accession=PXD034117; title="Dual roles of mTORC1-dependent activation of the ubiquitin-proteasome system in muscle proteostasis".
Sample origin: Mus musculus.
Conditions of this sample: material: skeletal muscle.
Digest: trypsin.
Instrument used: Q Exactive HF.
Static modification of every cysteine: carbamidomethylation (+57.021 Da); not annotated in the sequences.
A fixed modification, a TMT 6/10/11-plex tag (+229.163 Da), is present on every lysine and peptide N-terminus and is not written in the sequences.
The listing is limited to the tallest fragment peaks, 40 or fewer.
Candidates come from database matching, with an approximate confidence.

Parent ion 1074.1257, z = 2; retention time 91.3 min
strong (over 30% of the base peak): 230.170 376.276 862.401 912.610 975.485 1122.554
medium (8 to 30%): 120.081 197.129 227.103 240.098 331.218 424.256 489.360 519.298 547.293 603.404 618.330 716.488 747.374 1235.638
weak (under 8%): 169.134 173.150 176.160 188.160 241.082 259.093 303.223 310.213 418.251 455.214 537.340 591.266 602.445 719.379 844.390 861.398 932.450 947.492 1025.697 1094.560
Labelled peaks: Imm-F = 120.08 | int(PV-28) = 169.13 | int(PV) = 197.13 | whole tag = 230.17 | a1 = 303.22 | int(IPV) = 310.21 | b1 = 331.22 | y1 = 376.28 | b2 = 418.25 | int(PVLN) = 424.26 | y2 = 489.36 | a3 = 519.30 | int(PVLNI) = 537.34 | b3 = 547.29 | y3 = 603.40 | b4 = 618.33 | y4 = 716.49 | a5 = 719.38 | b5 = 747.37 | b6-18 = 844.39 | b6 = 862.40 | y6 = 912.61 | a7 = 947.49 | b7 = 975.49 | y7 = 1025.70 | a8 = 1094.56 | b8 = 1122.55 | b9 = 1235.64
Top hit: TSEAEDIFIPVLNIK, probability 99%
Modified residues: only the fixed ones
Elemental formula: C93[13C]8H165N19[15N]2O29
Monoisotopic mass: 2146.2291 Da
From protein: Exopolyphosphatase PRUNE1 (Prune1, Q8BIW1)
Observed mass: 2146.237 Da
Residues the ladder does not order: P10-V11